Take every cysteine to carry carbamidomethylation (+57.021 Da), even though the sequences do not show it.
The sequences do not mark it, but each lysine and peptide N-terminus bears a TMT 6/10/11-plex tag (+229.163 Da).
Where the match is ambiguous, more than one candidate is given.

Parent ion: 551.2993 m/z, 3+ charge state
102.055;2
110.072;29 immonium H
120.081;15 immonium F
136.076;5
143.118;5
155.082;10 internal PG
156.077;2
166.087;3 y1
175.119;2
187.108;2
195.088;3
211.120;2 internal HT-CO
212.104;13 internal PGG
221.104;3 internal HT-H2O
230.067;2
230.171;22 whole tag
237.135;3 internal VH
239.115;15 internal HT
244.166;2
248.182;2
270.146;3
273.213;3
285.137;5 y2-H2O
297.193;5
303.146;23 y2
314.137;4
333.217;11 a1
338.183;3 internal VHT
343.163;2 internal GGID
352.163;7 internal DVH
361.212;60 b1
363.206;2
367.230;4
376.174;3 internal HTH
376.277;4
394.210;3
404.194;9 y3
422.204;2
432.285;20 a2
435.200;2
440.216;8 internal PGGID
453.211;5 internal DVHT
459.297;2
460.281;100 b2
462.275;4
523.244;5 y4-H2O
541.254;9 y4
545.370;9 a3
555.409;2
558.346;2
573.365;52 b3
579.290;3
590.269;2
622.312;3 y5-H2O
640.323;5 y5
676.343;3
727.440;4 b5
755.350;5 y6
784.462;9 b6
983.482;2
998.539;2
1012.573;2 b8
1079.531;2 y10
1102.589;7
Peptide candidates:
1. MVIPGGIDVHTHF	99%
Chemical formula: C73[13C]4H119N18[15N]O19S
Calculated monoisotopic mass: 1650.8755 Da
Error: +0.4 ppm
Bond coverage: 11 of 12
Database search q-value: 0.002
From protein: Dihydropyrimidinase-related protein 3 (DPYSL3, Q14195)
Position in protein: 64-76
Species: Homo sapiens
Residues the ladder does not order: P4-G5

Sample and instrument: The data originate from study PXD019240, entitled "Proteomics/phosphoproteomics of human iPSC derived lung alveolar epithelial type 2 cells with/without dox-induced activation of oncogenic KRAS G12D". Sample origin: Homo sapiens. Sample conditions: strain: iPSC line with NKX2-1 GFP and SFTPC tdTomato reporters; material: iPSC-derived alveolar epithelial type 2 cells; genotype: doxycycline-inducible KRAS G12D in AAVS1; extract: whole proteome; tmt mix: doxycycline vs vehicle. Enzymatic digestion was performed using trypsin. Instrument: Q Exactive HF-X. Fragments with a clear isotope pattern were recalculated as singly charged ions.